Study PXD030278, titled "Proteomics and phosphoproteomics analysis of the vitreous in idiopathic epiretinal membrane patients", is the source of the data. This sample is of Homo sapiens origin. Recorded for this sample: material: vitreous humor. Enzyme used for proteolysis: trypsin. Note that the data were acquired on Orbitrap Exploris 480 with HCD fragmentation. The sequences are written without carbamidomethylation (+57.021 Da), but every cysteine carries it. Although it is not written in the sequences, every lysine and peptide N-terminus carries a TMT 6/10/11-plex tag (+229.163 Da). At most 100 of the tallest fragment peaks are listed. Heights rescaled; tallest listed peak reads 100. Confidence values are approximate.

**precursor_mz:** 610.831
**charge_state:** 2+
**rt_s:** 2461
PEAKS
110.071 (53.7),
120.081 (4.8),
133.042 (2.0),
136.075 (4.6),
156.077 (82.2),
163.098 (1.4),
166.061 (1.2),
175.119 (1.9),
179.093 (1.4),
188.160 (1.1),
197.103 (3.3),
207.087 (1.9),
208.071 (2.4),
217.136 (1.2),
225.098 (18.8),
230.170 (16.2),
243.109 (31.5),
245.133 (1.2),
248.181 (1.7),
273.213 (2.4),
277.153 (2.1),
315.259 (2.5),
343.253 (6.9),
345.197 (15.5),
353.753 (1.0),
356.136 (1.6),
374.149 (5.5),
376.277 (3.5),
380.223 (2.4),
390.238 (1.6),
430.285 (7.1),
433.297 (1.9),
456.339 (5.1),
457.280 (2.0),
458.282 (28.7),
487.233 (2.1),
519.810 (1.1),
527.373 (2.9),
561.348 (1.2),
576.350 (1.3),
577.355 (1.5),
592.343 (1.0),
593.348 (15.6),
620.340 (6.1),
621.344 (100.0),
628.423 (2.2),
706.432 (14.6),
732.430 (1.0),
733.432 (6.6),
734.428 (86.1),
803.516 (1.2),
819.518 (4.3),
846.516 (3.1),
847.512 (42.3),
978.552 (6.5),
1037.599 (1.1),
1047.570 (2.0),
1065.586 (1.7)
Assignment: DLYILMSH
P(correct): 99%
Mods: only the fixed ones
Calculated monoisotopic mass: 1219.6474 Da
Share of listed intensity explained: 87%
Bonds covered: 7 of 7
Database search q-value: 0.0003
Protein: Retinol-binding protein 3 (RBP3, P10745)
Protein positions: 839-846
Species: Homo sapiens
Observed mass: 1219.647 Da
Stretches of unproven order: none
Assignments:
b3	621.344
b4	734.428
y1	156.077
imm(H)	110.071
b5	847.512
y2	243.109
b2	458.282
y2-H2O	225.098
intact tag	230.170
a3	593.348
b1	345.197
a4	706.432
a2	430.285
b6	978.552
y3	374.149
imm(Y)	136.075
a5	819.518
internal LY	277.153
y4	487.233
b7-H2O	1047.570
b7	1065.586
y3-H2O	356.136
internal LYI	390.238
internal LM-CO	217.136
internal LM	245.133